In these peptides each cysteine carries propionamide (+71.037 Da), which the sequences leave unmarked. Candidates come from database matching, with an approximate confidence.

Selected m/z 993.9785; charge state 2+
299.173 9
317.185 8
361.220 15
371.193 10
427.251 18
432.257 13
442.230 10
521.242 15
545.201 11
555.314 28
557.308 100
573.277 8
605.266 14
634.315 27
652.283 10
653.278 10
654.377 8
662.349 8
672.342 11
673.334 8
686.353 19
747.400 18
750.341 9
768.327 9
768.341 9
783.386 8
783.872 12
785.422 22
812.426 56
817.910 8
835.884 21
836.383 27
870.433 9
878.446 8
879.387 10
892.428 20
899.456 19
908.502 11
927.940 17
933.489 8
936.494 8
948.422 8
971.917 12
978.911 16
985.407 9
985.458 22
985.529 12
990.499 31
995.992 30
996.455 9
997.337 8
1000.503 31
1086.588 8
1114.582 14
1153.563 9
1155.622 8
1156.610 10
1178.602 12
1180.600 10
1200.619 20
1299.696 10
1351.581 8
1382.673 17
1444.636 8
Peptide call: AIELQPHFPDAYCNLAN
Assignment confidence: 99%
PTMs: only the fixed ones
Theoretical neutral mass: 1985.9305 Da
Mass error: +6.0 ppm
Explained intensity: 23%
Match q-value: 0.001
Source protein: UDP-N-acetylglucosamine--peptide N-acetylglucosaminyltransferase 110 kDa subunit (OGT, O15294)
Residues: 285-301
Peptide ends: one end was not made by the enzyme
Peak assignments: y3-H2O = 299.17 | y3 = 317.19 | b4 = 427.25 | b5 = 555.31 | y5 = 605.27 | y6 = 768.34 | b14(2+) = 835.88 | b14(2+)+i = 836.38 | b15(2+) = 892.43 | a8 = 908.50 | b16(2+) = 927.94 | b8 = 936.49 | parent-NH3(2+) = 985.46 | b12 = 1382.67

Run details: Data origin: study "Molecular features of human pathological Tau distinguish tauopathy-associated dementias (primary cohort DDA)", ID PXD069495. Material from Homo sapiens was analysed. Recorded for this sample: material: cerebral cortex; clinical group: chronic traumatic encephalopathy; extract: sarkosyl-insoluble fraction. Proteins were proteolysed with trypsin. Spectra were acquired on timsTOF Pro.